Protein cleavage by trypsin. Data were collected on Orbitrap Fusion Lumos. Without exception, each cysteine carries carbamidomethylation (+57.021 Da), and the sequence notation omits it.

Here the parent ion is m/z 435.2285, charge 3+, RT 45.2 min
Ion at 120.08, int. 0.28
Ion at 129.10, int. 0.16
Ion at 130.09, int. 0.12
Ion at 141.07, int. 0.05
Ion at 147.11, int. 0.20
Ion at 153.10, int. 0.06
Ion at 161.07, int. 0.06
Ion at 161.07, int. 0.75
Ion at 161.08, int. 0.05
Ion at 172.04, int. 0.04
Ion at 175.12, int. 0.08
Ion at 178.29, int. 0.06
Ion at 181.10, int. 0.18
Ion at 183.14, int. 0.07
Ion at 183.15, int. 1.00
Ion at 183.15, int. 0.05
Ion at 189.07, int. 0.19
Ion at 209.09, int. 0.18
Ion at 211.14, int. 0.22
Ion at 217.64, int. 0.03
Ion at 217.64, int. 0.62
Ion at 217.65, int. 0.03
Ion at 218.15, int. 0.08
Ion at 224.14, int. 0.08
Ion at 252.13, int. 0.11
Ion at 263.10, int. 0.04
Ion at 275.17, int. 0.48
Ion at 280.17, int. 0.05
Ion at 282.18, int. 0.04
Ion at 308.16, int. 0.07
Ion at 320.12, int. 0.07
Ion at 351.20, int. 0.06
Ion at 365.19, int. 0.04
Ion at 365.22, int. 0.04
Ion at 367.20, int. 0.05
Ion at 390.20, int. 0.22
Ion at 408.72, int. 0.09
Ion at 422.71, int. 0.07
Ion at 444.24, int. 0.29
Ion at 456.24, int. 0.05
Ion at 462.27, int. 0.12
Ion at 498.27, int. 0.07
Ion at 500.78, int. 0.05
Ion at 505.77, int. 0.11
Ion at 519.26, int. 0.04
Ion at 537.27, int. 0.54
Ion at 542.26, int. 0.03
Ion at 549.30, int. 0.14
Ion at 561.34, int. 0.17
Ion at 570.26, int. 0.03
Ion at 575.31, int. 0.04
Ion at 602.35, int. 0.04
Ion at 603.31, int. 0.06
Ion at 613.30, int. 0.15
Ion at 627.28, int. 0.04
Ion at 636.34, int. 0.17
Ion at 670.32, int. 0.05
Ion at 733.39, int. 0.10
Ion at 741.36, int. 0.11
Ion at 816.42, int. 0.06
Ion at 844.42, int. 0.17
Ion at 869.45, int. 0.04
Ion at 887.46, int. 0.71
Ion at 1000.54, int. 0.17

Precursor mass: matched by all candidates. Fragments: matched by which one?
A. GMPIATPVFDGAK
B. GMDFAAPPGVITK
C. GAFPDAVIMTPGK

GMPIATPVFDGAK, labeled A. Matched b and y fragment ions: 9 for A, 2 for B and 1 for C.

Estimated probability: 0.99
Peak labels: 183.15 = internal-PI-CO, 161.07 = a2, 887.46 = y9-H2O, 537.27 = y5, 275.17 = y3, 444.24 = y9-H2O 2+, 120.08 = Imm-F, 390.20 = y4, 211.14 = internal-PI, 147.11 = y1, 189.07 = b2, 636.34 = y6, 1000.54 = y10-H2O, 129.10 = y1-H2O, 549.30 = y11-H2O 2+, 130.09 = y1-NH3, 733.39 = y7, 408.72 = y8-H2O 2+, 218.15 = y2, 320.12 = internal-FDG, 816.42 = y8-H2O, 367.20 = y7 2+, 500.78 = y10-H2O 2+, 263.10 = internal-FD, 282.18 = internal-PIA, 519.26 = y5-H2O